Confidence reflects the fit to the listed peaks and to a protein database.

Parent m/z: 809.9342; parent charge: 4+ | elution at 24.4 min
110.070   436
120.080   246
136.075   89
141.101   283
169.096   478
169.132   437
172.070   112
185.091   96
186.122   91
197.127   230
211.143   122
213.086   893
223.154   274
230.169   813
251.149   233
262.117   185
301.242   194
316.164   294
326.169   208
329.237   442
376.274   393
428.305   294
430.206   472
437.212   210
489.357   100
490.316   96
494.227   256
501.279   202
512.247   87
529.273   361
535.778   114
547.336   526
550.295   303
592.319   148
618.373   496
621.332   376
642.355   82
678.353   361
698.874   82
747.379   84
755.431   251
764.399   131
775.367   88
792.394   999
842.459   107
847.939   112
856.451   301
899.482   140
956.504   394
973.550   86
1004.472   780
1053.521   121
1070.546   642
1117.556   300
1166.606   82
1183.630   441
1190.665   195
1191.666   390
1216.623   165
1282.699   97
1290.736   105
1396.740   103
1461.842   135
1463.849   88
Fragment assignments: y1 (376.274), y2 (490.316), y3 (547.336), y4 (618.373), y5 (755.431), y6 (842.459), y7 (899.482), y8 (956.504), y9 (1070.546), y9^2 (535.778), y10 (1183.630), y10^2 (592.319), y11 (1282.699), y12 (1396.740), y12^2 (698.874), y15^2 (856.451), b2 (251.149), b4 (437.212), b5 (550.295), b6 (621.332), b7 (678.353), b8 (792.394), b10 (1004.472), b11 (1117.556), b12 (1216.623), y9-NH3 (1053.521), y10-NH3 (1166.606), y15-NH3^2 (847.939), b8-NH3 (775.367), b10-NH3^2 (494.227), a2 (223.154), a8 (764.399), internal PA-CO (141.101), internal PA (169.096), internal PV-CO (169.132), internal GN (172.070), internal PD-CO (185.091), internal PV (197.127), internal LP (211.143), internal PD (213.086), internal FN (262.117), internal PAF (316.164), internal PDL (326.169), internal PAFN (430.206), internal PAFNV (529.273), internal PAFNVI (642.355), immonium H (110.070), immonium F (120.080), intact tag (230.169)
Match: HIADLAGNPDLVLPVPAFNVINGGSHAGNK(+229.16)
Reliability: high
Modifications: a TMT 6/10/11-plex tag on K30 | Elemental formula: C142[13C]4H231N40[15N]O42 | Calculated monoisotopic mass: 3235.7305 Da | Precursor mass error: -7.0 ppm | Intensity explained: 85% | Bonds covered: 22 of 29 | Measured neutral mass: 3235.708 Da | Stretches of unproven order: H1-I2, A3-D4, P9-D10, L13-V15, P16-F18

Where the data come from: Protein digestion was performed with trypsin. Peptide fragmentation: HCD.